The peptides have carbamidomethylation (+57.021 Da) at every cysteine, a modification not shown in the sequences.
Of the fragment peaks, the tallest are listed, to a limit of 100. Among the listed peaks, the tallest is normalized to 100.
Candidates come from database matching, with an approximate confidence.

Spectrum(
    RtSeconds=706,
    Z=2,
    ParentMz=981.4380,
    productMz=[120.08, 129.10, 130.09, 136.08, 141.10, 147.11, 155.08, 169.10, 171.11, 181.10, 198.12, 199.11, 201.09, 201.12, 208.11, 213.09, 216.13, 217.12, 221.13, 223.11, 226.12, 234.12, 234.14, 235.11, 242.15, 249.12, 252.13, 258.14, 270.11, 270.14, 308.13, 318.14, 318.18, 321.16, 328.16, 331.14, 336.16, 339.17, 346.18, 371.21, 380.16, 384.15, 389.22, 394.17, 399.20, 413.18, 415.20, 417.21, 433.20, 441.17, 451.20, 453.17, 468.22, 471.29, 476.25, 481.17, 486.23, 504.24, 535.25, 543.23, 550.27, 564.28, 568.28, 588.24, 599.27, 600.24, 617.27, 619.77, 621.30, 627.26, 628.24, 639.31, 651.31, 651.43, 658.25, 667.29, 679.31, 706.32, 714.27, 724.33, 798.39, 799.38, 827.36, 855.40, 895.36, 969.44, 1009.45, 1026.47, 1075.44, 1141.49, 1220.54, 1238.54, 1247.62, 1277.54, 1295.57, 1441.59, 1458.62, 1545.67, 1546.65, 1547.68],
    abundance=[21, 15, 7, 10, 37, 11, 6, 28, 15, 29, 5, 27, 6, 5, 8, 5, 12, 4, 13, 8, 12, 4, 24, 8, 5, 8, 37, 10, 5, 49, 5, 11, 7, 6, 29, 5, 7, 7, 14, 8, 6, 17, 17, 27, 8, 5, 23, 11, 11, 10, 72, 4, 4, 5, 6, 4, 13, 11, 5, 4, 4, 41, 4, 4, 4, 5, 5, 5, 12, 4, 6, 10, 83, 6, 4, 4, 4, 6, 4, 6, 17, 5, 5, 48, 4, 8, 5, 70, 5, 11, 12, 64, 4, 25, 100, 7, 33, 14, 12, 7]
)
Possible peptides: {"APTFSYGPDGNGFSLGCSK": "99%"}
PTMs: only the fixed ones; Error: -0.6 ppm; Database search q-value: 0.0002; Precursor neutral mass: 1960.861 Da; Residues the ladder does not order: A1-P2
Matched peaks:
- 1295.57: y13
- 651.31: y6
- 451.20: y4
- 1026.47: y10
- 1238.54: y12
- 270.14: b3
- 855.40: y8
- 564.28: y5
- 252.13: b3-H2O
- 141.10: a2
- 1458.62: y14
- 181.10: int. PT-H2O
- 328.16: int. PTF-H2O
- 169.10: b2
- 394.17: y3
- 199.11: int. PT
- 234.14: y2
- 120.08: Imm-F
- 384.15: int. PDGN
- 798.39: y7
- 129.10: y1-H2O
- 171.11: int. LG
- 346.18: int. PTF
- 1545.67: y15
- 486.23: b5-H2O
- 221.13: int. TF-CO
- 216.13: y2-H2O
- 1220.54: y12-H2O
- 504.24: b5
- 318.14: int. YGP
- 1141.49: y11
- 417.21: b4
- 147.11: y1
- 258.14: int. SLG
- 441.17: int. PDGNG
- 136.08: Imm-Y
- 235.11: int. FS
- 399.20: b4-H2O
- 249.12: int. TF
- 969.44: y9
- 130.09: y1-NH3
- 336.16: int. TFS
- 1441.59: y14-NH3
- 724.33: b7
- 155.08: int. GP
- 476.25: a5
- 706.32: b7-H2O
- 619.77: y12++
- 213.09: int. PD
- 331.14: int. LGC
- 242.15: a3
- 201.12: int. SL
- 217.12: y2-NH3
- 588.24: int. PDGNGF

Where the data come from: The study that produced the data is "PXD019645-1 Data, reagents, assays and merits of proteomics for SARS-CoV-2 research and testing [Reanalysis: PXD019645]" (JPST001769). Proteolysis: trypsin. What were the spectra measured on? Orbitrap Fusion Lumos.